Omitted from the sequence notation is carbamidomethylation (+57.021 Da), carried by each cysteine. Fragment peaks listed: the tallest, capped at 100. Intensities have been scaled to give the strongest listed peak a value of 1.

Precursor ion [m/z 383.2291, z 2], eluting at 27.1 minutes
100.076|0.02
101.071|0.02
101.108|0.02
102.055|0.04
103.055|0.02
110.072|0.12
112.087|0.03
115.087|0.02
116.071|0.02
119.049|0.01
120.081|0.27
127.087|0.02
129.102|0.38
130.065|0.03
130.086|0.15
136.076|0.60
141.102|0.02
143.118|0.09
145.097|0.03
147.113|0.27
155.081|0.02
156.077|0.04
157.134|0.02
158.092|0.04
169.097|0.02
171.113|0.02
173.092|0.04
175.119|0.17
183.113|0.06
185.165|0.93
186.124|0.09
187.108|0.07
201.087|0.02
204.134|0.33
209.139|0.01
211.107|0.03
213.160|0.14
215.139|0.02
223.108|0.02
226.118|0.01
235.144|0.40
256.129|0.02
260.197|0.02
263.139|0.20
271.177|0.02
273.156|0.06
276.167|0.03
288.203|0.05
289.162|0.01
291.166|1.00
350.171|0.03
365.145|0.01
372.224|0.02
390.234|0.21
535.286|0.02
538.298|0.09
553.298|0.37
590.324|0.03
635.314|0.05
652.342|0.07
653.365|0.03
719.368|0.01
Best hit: LVYVSGK, very high, 99%
Elemental formula: C36H60N8O10 | Intensity explained: 75% | Bonds covered: 5 of 6 | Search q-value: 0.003 | From protein: Cell shape-determining protein MreB (mreB, Q31RI7) | Position in protein: 23-29 | Organism: Synechococcus elongatus
Fragment matches: K immonium at 101.11, y1-18 at 129.10, y1-17 at 130.09, Y immonium at 136.08, y1 at 147.11, a2 at 185.17, y2-18 at 186.12, y2-17 at 187.11, y2 at 204.13, b2 at 213.16, int(VY-28) at 235.14, int(VY) at 263.14, y3-18 at 273.16, y3 at 291.17, int(YVS) at 350.17, y4-18 at 372.22, y4 at 390.23, y5-18 at 535.29, y5 at 553.30

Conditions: Derived from Synechococcus elongatus PCC 7942 = FACHB-805. The study examines how thylakoid membranes and photosynthetic complexes are formed in the cyanobacterium Synechococcus elongatus PCC 7942. Thylakoid biogenesis was modulated by light: cultures were grown 14 days under growth light or high light, then the high-light culture was moved to low light for 5 days. Thylakoid membrane proteomes were compared across these stages by label-free quantification. Isolated thylakoid membranes digested in-solution with trypsin (Rapigest, ammonium bicarbonate), C18 StageTip desalting; nanoLC-MS/MS on a Q Exactive in data-dependent top-10 mode; label-free quantification in Progenesis QI. The sample was digested using trypsin. MS instrument: Q Exactive.